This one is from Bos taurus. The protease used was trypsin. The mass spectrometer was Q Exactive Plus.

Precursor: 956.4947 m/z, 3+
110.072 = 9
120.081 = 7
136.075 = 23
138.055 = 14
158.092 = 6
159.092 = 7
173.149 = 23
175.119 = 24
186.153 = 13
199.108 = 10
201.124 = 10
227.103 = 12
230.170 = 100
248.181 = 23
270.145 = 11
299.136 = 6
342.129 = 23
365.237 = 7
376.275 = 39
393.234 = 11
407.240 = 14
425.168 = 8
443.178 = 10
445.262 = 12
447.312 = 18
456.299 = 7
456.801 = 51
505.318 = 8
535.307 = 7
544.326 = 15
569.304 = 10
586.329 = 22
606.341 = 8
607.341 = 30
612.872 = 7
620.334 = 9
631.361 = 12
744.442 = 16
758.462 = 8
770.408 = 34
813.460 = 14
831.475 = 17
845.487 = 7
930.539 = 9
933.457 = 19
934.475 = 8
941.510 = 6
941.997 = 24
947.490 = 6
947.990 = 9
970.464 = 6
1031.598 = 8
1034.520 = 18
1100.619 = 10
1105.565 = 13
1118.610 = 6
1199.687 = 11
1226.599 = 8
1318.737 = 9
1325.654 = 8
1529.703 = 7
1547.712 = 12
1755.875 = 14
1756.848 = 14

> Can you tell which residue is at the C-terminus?
K = lysine.

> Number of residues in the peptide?
The peptide has 22 residues.

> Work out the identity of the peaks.
y1+	376.275
y2+	447.312
y3+	607.341
y4+	770.408
y5+	933.457
y6+	1034.520
y7+	1105.565
b2+	445.262
b3+	544.326
b4+	631.361
b5+	744.442
b6+	831.475
b7+	930.539
b6-H2O+	813.460
imm(Y)	136.075
cleaved tag	230.170

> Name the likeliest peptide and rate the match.
[+229.1629]-SQVSLSVSSVTLEDTATYYC[+57.0215]AK[+229.1629]
Estimated confidence: very strong, 99%

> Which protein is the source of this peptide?
Ig heavy chain variable region (A0A6B9SDY5), residues 76 to 97.

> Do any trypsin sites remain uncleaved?
Count: 0.

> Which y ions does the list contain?
y1, y2, y3, y4, y5, y6 and y7.